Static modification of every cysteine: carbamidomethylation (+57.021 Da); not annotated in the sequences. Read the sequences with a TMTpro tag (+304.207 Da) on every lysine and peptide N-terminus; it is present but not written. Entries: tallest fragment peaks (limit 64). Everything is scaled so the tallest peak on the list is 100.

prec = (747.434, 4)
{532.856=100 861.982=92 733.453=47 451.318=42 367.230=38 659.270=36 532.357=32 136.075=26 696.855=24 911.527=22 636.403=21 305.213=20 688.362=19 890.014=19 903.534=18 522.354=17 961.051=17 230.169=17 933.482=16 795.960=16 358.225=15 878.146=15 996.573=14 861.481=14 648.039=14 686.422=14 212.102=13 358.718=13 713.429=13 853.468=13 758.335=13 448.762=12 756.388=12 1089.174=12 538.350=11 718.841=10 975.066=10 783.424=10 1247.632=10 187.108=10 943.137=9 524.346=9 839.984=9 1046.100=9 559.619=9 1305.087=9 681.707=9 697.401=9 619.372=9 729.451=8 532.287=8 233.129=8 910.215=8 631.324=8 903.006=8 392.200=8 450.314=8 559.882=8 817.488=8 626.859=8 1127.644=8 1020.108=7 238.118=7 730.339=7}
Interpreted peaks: 136.075 is imm. Y | 212.102 is PN internal | 305.213 is intact tag | 358.718 is y4-NH3++ | 367.230 is y4++ | 448.762 is y5++ | 451.318 is y1 | 522.354 is y2 | 524.346 is b4-NH3++ | 532.856 is b4++ | 619.372 is y3-NH3 | 636.403 is y3 | 659.270 is PPEGYD internal | 733.453 is y4 | 795.960 is b9-NH3++ | 853.468 is b10-NH3++ | 861.982 is b10++ | 903.006 is b11-NH3++ | 911.527 is b11++ | 961.051 is b12++ | 996.573 is b13++ | 1046.100 is b14++ | 1127.644 is b15++
Peptide: AR(cit)VKPPEGYDVVAVYPNAK
Match probability: 40%
Not ruled out: none of these, probability 60%
Observed mass: 2985.707 Da

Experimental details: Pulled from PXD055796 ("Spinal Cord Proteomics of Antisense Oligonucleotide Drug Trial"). The biological material was derived from Homo sapiens. Sample conditions: run type: fraction series; material: spinal cord tissue; extract: high-pH reversed-phase peptide fraction; fraction: 06. Protease: trypsin. Instrument: Orbitrap Astral; fragmentation: HCD.